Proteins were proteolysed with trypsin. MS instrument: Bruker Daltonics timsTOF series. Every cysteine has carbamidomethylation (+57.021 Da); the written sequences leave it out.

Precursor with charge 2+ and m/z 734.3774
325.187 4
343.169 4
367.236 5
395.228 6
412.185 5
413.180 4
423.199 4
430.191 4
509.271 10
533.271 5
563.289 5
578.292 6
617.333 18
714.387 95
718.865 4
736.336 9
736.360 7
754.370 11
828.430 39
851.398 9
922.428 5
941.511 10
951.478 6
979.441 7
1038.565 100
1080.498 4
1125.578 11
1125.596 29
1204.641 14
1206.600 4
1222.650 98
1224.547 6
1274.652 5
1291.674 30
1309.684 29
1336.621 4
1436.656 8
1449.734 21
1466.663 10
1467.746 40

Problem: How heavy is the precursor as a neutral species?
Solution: 1466.740 Da, found by subtracting 1.00728 from the m/z and multiplying the difference by 2.

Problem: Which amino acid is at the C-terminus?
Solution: That is arginine (R).

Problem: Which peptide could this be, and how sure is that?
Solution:
1. ASSPSPLNPGTNVAR 99%

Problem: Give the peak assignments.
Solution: 325.187 [int(PLN)], 395.228 [int(PSPL)], 412.185 [b5-18], 430.191 [b5], 509.271 [int(PSPLN)], 617.333 [y6], 714.387 [y7], 736.360 [b8-18], 754.370 [b8], 828.430 [y8], 941.511 [y9], 1038.565 [y10], 1125.596 [y11], 1204.641 [y12-18], 1222.650 [y12], 1291.674 [y13-18], 1309.684 [y13], 1467.746 [precursor]